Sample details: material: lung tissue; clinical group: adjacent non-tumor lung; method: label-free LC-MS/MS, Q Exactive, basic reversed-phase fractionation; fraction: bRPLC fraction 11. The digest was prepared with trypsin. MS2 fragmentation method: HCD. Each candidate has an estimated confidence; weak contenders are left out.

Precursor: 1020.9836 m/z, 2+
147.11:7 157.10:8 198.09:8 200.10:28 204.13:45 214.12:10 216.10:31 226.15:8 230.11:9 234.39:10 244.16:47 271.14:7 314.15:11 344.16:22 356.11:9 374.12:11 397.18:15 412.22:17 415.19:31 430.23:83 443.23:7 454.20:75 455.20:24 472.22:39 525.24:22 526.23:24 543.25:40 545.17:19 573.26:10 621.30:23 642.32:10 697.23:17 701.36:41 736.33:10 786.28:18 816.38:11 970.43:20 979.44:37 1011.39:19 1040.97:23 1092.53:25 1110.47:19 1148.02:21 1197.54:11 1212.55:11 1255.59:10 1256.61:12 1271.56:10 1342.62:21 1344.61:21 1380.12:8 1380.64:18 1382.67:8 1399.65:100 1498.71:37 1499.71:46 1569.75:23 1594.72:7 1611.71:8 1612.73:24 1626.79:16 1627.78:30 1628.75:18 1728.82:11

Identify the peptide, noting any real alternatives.
[+43.0058]-GVNTGAVGSYIYDRDPEGK (0.99)

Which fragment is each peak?
- 1399.65: y12
- 430.23: y4
- 454.20: b5-H2O
- 1499.71: y13 13C
- 204.13: y2
- 701.36: y6
- 543.25: b6
- 472.22: b5
- 979.44: y8
- 1498.71: y13
- 216.10: internal NT
- 415.19: b4
- 200.10: b2
- 1092.53: y9
- 526.23: b6-NH3
- 1569.75: y14
- 344.16: internal NTGA
- 525.24: b6-H2O
- 1342.62: y11
- 412.22: y4-H2O
- 397.18: b4-H2O
- 1256.61: y10 13C
- 816.38: y7
- 314.15: b3
- 1255.59: y10
- 214.12: internal VN
- 642.32: b7
- 230.11: internal TGA
- 157.10: internal VG
- 198.09: internal NT-H2O
- 1594.72: b15-NH3
- 147.11: y1

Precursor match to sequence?
The m/z should be 1020.9847 in theory, so the error is -1.1 ppm.

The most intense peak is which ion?
m/z 1399.65 is due to y12, that is, the last 12 residues (GSYIYDRDPEGK), charge 1+.

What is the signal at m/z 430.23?
Identity of m/z 430.23: y4 - the last 4 residues (PEGK), charge 1+.

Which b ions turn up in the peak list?
b2, b3, b4, b5, b6 and b7.